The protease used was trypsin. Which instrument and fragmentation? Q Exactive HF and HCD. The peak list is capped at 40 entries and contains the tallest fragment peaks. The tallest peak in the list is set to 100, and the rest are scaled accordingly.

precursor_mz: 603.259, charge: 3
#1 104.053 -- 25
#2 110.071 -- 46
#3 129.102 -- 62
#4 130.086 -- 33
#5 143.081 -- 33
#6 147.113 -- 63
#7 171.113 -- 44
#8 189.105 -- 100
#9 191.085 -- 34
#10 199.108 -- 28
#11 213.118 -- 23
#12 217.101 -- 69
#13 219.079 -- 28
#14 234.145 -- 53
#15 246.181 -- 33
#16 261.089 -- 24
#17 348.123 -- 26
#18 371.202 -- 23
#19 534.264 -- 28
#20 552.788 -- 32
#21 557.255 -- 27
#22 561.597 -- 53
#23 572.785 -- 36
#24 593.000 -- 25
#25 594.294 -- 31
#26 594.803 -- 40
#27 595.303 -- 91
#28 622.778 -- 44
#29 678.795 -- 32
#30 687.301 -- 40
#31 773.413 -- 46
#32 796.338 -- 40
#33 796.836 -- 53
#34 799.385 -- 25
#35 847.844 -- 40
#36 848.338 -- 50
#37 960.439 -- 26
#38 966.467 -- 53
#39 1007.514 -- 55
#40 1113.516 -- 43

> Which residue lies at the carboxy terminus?
Lysine, written K.

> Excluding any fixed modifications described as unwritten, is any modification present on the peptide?
No modification to report.

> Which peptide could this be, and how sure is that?
LCSMEMGQEHQYHSK
Estimated confidence: 0.99
Other candidates: none found

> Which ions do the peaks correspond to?
189.11 -> a2+; 217.10 -> b2+; 147.11 -> y1+; 129.10 -> y1-H2O+; 796.84 -> y13++ iso1; 234.15 -> y2+; 110.07 -> immonium H; 622.78 -> y10++; 1113.52 -> y9+; 847.84 -> y14++; 687.30 -> y11++; 796.34 -> y13++; 191.09 -> int(SM-CO); 130.09 -> y1-NH3+; 678.80 -> y11-NH3++; 219.08 -> int(SM); 534.26 -> y4+; 557.26 -> y9++; 348.12 -> int(SME); 104.05 -> immonium M; 799.39 -> y6+; 261.09 -> int(ME); 371.20 -> y3+

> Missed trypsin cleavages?
It has none.

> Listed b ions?
b2.

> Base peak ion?
m/z 189.105 is identified as a2+, representing the first 2 residues (LC), charge 1+, minus CO.

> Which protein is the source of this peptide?
Calcium-dependent secretion activator 1 (Cadps, Q80TJ1), residues 1153 to 1167.